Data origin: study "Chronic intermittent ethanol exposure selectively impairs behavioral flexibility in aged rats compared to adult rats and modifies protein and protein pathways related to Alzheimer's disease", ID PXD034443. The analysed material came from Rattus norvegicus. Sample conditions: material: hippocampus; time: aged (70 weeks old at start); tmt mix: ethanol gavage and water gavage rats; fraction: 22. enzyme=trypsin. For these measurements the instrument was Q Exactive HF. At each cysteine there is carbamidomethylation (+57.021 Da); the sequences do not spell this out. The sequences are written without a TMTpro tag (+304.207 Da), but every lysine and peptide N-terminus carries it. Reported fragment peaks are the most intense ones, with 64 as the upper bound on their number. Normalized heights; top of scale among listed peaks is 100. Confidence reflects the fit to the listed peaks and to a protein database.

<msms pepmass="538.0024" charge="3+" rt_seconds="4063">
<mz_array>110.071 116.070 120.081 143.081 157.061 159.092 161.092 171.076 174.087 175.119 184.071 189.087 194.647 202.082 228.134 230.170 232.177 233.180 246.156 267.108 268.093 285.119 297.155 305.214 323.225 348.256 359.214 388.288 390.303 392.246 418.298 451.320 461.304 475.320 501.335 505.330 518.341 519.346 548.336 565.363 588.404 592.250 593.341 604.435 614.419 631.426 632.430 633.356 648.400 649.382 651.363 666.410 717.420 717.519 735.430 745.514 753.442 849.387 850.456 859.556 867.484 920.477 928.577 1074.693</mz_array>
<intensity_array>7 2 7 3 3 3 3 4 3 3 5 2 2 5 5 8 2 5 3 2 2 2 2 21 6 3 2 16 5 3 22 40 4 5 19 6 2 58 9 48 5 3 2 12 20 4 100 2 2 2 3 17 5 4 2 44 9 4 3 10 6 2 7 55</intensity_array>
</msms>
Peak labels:
- int. ST-CO, 161.092
- int. ST-H2O, 171.076
- int. NS-CO, 174.087
- int. NS-H2O, 184.071
- int. ST, 189.087
- int. NS, 202.082
- int. LN, 228.134
- intact tag, 305.214
- a1, 390.303
- b1, 418.298
- y1, 451.320
- b2-H2O, 501.335
- b2, 519.346
- y2-NH3, 548.336
- y2, 565.363
- a3, 604.435
- b3-H2O, 614.419
- b3, 632.430
- y3-H2O, 648.400
- y3-NH3, 649.382
- y3, 666.410
- a4, 717.519
- y4-H2O, 735.430
- b4, 745.514
- y4, 753.442
- y5-NH3, 850.456
- b5, 859.556
- y5, 867.484
- b6-H2O, 928.577
Putative peptide: LTLLNSTNK
Certainty: 99%
Alternative assignments: none
Modified residues: only the fixed ones; Formula: C59[13C]14H128N14[15N]4O21; Monoisotopic mass: 1610.9853 Da; Precursor mass error: +0.1 ppm; Explained intensity: 72%; Bonds covered: 8 of 8; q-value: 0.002; Observed mass: 1610.985 Da